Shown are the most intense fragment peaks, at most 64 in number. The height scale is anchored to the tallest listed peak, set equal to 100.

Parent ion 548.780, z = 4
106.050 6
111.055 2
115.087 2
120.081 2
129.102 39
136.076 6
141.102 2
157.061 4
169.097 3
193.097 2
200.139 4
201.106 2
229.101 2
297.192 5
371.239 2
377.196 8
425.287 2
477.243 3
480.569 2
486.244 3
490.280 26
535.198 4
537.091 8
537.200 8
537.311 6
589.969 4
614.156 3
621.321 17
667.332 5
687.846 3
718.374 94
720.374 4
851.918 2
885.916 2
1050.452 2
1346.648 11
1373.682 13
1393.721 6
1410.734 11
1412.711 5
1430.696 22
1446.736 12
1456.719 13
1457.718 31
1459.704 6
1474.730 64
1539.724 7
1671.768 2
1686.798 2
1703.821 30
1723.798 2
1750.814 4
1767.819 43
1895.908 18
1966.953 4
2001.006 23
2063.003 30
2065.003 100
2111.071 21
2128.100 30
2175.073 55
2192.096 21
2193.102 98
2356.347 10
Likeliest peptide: KPAKPMSQM(+15.99)RMATPMLMRA, uncertain or KPAKPMSQMRM(+15.99)ATPMLMRA, outside chance or KPAKPM(+15.99)SQMRMATPMLMRA, outside chance
Precursor neutral mass: 2191.091 Da
Ion assignments (first sequence): 297.19 b3 | 377.20 y3 | 425.29 b4 | 490.28 y4 | 621.32 y5 | 718.37 y6 | 851.92 b15 2+ | 1373.68 b12 | 1410.73 b13-CH4SO | 1446.74 a13 | 1456.72 b13-H2O | 1474.73 b13 | 1539.72 y13 | 1703.82 y15-CH4SO | 1767.82 y15 | 1895.91 y16 | 1966.95 y17 | 2192.10 precursor

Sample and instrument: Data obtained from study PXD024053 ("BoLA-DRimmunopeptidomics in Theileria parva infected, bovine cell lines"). The sample derives from Bos taurus. Measurement was carried out with no protease digestion.